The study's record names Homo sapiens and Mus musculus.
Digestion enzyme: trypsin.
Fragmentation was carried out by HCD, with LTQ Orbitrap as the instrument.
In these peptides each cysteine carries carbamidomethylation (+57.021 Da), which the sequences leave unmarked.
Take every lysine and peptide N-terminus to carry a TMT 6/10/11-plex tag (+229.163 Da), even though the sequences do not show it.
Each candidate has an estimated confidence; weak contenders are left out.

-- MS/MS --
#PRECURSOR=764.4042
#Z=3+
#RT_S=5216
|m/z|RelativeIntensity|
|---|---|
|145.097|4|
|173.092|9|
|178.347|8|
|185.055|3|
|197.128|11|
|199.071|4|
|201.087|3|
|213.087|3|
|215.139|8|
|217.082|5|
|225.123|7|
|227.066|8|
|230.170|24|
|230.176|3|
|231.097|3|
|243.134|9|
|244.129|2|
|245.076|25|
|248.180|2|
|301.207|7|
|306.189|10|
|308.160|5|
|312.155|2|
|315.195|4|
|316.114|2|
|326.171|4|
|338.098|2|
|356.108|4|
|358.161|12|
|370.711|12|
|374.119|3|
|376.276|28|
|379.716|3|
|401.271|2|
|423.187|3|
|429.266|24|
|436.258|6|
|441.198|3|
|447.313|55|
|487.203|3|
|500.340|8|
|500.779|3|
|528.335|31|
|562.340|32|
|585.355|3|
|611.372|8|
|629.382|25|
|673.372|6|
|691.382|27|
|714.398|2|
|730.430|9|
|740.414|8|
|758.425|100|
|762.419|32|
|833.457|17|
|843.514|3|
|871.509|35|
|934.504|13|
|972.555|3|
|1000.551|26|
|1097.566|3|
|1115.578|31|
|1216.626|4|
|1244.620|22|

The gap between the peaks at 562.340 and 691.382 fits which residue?
The gap amounts to 129.042; the matching residue is glutamate (E) at residue mass 129.043.

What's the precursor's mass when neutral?
In daltons, 2290.191, from (m/z − 1.00728) × 3.

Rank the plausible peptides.
AQVTELEDELTAAEDAK
Probability: 0.99

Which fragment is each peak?
* 376.276 = y1+ +K
* 447.313 = y2+ +A
* 562.340 = y3+ +D
* 691.382 = y4+ +E
* 762.419 = y5+ +A
* 833.457 = y6+ +A
* 934.504 = y7+ +T
* 301.207 = b1+ +A
* 429.266 = b2+ +Q
* 528.335 = b3+ +V
* 629.382 = b4+ +T
* 758.425 = b5+ +E
* 871.509 = b6+ +L
* 1000.551 = b7+ +E
* 1115.578 = b8+ +D
* 1244.620 = b9+ +E
* 673.372 = y4-H2O+
* 611.372 = b4-H2O+
* 740.414 = b5-H2O+
* 1097.566 = b8-H2O+
* 401.271 = a2+
* 500.340 = a3+
* 730.430 = a5+
* 843.514 = a6+
* 972.555 = a7+
* 1216.626 = a9+
* 145.097 = int(TA-CO)
* 173.092 = int(TA)
* 197.128 = int(LT-H2O)
* 201.087 = int(AE)
* 213.087 = int(TE-H2O)
* 215.139 = int(LT)
* 217.082 = int(ED-CO)
* 225.123 = int(EL-H2O)
* 227.066 = int(ED-H2O)
* 231.097 = int(TE)
* 243.134 = int(EL)
* 244.129 = int(TAA)
* 245.076 = int(ED)
* 316.114 = int(AED)
* 356.108 = int(EDE-H2O)
* 358.161 = int(LED)
* 374.119 = int(EDE)
* 487.203 = int(ELED)
* 230.170 = intact tag